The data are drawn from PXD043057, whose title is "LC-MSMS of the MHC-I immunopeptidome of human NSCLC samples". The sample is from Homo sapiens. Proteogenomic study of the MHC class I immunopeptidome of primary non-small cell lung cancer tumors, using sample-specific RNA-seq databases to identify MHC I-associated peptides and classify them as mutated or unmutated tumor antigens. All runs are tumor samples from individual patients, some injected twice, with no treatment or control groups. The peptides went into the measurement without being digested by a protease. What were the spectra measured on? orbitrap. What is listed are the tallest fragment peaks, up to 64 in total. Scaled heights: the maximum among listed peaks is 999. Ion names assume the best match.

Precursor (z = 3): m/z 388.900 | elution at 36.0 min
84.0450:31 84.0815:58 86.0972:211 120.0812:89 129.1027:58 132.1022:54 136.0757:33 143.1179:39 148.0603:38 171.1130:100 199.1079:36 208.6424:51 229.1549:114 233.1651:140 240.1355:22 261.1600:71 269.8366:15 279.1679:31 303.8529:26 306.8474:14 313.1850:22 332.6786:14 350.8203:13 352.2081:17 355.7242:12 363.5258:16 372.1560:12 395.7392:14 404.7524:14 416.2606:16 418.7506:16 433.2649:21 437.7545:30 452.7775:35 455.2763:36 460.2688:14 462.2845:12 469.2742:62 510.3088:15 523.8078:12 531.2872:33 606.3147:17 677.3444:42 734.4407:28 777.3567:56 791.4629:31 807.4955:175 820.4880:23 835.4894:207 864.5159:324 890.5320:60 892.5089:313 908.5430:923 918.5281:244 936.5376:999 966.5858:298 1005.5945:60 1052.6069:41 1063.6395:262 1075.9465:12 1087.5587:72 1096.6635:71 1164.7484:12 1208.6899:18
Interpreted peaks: Imm-Q-NH3 = 84.05, Imm-L/I = 86.10, y1 = 132.10, a2 = 171.11, b2 = 199.11, y2 = 229.15, y9-NH3++ = 523.81, int. PPRRVQ = 734.44, a7 = 807.50, b7 = 835.49, a8 = 908.54, b8-H2O = 918.53, b8 = 936.54, y8 = 966.59, y9 = 1063.64
First choice: TPPRRVQTPL
Confidence: 99%
Modifications: none
Chemical formula: C51H89N17O14
Theoretical neutral mass: 1163.6775 Da
Intensity explained: 62%
Backbone bonds with an ion: 5 of 9
Source protein: Septin-9 (SEPTIN9, Q9UHD8)
Position in protein: 42-51
Protein's organism: Homo sapiens
Observed mass: 1163.678 Da